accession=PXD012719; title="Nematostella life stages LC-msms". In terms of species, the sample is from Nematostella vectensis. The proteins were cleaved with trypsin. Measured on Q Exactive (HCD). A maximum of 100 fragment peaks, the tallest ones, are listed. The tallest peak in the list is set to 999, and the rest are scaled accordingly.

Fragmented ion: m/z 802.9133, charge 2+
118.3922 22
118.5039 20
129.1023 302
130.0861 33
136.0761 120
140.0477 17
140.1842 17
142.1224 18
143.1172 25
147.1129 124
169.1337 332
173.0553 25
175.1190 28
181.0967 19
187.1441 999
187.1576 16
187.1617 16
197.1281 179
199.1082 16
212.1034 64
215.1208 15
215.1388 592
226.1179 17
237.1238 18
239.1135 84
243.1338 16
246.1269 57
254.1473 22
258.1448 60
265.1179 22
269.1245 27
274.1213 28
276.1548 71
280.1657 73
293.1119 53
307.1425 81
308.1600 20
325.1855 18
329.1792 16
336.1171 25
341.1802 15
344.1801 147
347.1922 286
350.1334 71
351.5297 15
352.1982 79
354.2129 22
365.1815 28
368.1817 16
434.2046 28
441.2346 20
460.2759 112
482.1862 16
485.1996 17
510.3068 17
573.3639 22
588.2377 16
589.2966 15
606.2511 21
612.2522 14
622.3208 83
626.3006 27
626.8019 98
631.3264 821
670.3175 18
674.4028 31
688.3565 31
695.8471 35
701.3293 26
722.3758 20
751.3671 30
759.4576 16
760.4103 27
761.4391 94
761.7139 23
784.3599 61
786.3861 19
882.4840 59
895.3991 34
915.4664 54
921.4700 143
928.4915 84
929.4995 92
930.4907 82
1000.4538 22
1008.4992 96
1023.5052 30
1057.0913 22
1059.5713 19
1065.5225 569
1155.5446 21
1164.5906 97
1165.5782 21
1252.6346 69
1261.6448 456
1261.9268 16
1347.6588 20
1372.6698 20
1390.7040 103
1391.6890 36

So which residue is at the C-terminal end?
Residue: lysine (K).

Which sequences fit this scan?
TIEPVGSC[Carbamidomethyl]STLIAEK (almost certain, 99%)

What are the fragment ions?
147.1129: y1+; 276.1548: y2+; 347.1922: y3+; 460.2759: y4+; 573.3639: y5+; 674.4028: y6+; 761.4391: y7+; 921.4700: y8+; 1008.4992: y9+; 1065.5225: y10+; 1164.5906: y11+; 1261.6448: y12+; 631.3264: y12++; 695.8471: y13++; 215.1388: b2+; 344.1801: b3+; 441.2346: b4+; 129.1023: y1-H2O+; 130.0861: y1-NH3+; 258.1448: y2-H2O+; 329.1792: y3-H2O+; 622.3208: y12-H2O++; 1372.6698: y13-H2O+; 197.1281: b2-H2O+; 187.1441: a2+; 243.1338: internal IE; 254.1473: internal PVG; 341.1802: internal PVGS

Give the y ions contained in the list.
y1, y2, y3, y4, y5, y6, y7, y8, y9, y10, y11, y12 and y13.